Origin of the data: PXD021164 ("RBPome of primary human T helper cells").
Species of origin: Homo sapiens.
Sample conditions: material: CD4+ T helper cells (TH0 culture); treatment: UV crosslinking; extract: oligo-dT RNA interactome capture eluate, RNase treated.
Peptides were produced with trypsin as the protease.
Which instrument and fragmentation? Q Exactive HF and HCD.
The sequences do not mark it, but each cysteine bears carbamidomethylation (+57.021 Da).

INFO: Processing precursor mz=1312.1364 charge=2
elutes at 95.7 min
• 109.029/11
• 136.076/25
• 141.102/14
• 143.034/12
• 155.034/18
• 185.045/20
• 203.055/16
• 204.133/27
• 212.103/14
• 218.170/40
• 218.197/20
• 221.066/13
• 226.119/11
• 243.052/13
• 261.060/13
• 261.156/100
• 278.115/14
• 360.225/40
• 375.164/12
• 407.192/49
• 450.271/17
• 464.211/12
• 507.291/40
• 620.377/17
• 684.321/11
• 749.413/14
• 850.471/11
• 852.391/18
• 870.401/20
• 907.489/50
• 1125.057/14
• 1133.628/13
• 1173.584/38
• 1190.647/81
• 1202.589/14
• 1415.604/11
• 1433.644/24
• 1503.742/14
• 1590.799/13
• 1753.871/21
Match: not identified